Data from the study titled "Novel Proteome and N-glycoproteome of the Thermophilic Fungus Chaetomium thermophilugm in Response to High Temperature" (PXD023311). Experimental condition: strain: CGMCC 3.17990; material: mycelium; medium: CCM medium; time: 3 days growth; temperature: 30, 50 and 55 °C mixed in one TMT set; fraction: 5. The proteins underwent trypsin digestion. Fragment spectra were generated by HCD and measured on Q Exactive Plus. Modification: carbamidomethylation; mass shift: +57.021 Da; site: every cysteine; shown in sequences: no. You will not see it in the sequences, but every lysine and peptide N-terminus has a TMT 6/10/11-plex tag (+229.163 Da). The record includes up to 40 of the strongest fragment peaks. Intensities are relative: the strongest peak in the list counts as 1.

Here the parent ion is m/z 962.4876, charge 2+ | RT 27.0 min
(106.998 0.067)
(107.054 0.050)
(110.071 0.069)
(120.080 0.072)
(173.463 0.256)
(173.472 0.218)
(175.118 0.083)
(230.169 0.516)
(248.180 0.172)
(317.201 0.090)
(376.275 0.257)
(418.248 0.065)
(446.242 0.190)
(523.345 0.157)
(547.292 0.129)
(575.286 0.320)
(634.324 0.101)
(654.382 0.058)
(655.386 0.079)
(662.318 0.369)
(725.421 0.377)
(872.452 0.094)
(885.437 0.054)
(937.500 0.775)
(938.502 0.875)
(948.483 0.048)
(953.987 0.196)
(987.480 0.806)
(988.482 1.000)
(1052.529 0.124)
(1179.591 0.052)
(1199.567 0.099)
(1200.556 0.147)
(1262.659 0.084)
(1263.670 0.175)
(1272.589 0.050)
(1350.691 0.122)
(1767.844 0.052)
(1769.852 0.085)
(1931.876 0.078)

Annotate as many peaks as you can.
376.275: y1
523.345: y2
654.382: y3
725.421: y4
937.500: y6
1052.529: y7
1262.659: y9
317.201: b1
446.242: b2
575.286: b3
662.318: b4
872.452: b6
987.480: b7
1199.567: b9
418.248: a2
547.292: a3
634.324: a4
953.987: parent-NH3++
120.080: imm F
230.169: intact tag
938.502: y6 13C
988.482: b7 13C

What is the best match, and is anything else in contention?
SEESPIDPDAMFK
ID confidence: 0.99

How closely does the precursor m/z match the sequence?
The calculated value is m/z 962.4923, and the resulting error is -4.9 ppm.